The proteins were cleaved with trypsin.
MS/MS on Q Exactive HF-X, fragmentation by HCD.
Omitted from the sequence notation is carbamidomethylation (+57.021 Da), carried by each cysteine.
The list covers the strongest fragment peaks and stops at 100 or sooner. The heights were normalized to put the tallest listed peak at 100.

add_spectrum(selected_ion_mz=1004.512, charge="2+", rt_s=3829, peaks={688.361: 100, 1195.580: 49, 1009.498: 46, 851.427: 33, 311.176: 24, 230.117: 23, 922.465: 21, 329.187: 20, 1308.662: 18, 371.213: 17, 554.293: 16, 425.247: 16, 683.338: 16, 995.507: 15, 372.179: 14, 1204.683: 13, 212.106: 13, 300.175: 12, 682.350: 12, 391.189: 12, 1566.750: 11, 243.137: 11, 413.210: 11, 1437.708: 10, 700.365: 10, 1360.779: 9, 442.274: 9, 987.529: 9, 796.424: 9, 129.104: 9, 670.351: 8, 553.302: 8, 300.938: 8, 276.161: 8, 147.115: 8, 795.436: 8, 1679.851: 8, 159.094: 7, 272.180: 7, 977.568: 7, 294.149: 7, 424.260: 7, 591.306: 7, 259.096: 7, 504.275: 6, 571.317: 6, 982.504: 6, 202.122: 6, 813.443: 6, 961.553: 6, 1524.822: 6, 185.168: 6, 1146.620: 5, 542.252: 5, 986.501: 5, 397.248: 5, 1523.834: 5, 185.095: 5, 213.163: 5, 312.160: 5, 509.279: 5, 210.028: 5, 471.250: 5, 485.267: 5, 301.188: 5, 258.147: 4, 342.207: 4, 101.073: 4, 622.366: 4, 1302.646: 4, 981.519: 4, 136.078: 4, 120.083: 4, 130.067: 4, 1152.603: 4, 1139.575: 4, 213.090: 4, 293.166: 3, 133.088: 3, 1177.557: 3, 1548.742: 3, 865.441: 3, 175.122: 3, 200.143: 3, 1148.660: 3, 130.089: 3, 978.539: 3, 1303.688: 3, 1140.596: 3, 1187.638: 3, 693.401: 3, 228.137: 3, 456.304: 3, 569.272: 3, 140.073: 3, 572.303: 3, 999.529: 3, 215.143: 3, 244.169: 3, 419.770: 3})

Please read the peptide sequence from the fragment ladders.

For precursor m/z 1004.512 and charge 2+: neutral mass 2007.009 Da.

y ions read from the C-terminal end; the starting point is water plus a proton (19.018):
y1 147.115: +128.097 = K
y2 276.161: +129.046 = E
y3 391.189: +115.028 = D
y4 504.275: +113.086 = L/I
y5 591.306: +87.031 = S
y6 688.361: +97.055 = P
y7 851.427: +163.066 = Y
y8 922.465: +71.038 = A
y9 1009.498: +87.033 = S
y10 1195.580: +186.082 = W
y11 1308.662: +113.082 = L/I
y12 1437.708: +129.046 = E
y13 1566.750: +129.042 = E
y14 1679.851: +113.101 = L/I
What is left from the last y ion to MH+: 328.17 = a gap, not read here

Reading the b ions from the N-terminus, with a proton (1.007) as the start:
b2 230.117: +229.110 = a gap consistent with Q + T
b3 329.187: +99.070 = V
b4 442.274: +113.087 = L/I
b5 571.317: +129.043 = E
b6 700.365: +129.048 = E
b7 813.443: +113.078 = L/I
b8 999.529: +186.086 = W

The steps fix [229.110]VLEELWSAYPSLDEK, where a mass stands for residues that they leave open. L is written for L/I.

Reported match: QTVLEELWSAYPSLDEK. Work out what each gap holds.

The gap of 229.110 is QT, calculated 229.106.
The peptide's calculated mass is 2006.984 Da.

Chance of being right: 0.99
Peak labels:
m/z 101.07: a1
m/z 129.10: y1-H2O
m/z 130.09: y1-NH3
m/z 136.08: Y immonium
m/z 147.12: y1
m/z 159.09: W immonium
m/z 185.10: int PS
m/z 185.17: int VL-CO
m/z 202.12: a2
m/z 212.11: b2-H2O
m/z 213.09: b2-NH3
m/z 213.16: int VL
m/z 215.14: int LE-CO
m/z 230.12: b2
m/z 243.14: int LE
m/z 258.15: y2-H2O
m/z 259.10: int EE
m/z 272.18: int LW-CO
m/z 276.16: y2
m/z 300.18: int LW
m/z 301.19: a3
m/z 311.18: b3-H2O
m/z 312.16: b3-NH3
m/z 329.19: b3
m/z 342.21: int VLE
m/z 391.19: y3
m/z 413.21: int PSLD
m/z 424.26: b4-H2O
m/z 425.25: b4-NH3
m/z 442.27: b4
m/z 471.25: int VLEE
m/z 485.27: int LEEL
m/z 504.28: y4
m/z 542.25: int PSLDE
m/z 553.30: b5-H2O
m/z 554.29: b5-NH3
m/z 571.32: b5
m/z 591.31: y5
m/z 670.35: y6-H2O
m/z 682.35: b6-H2O
m/z 683.34: b6-NH3
m/z 688.36: y6
m/z 700.37: b6
m/z 795.44: b7-H2O
m/z 796.42: b7-NH3
m/z 813.44: b7
m/z 851.43: y7
m/z 922.47: y8
m/z 981.52: b8-H2O
m/z 982.50: b8-NH3
m/z 995.51: precursor-H2O 2+
m/z 999.53: b8
m/z 1009.50: y9
m/z 1195.58: y10
m/z 1302.65: b11-H2O
m/z 1308.66: y11
m/z 1437.71: y12
m/z 1548.74: y13-H2O
m/z 1566.75: y13
m/z 1679.85: y14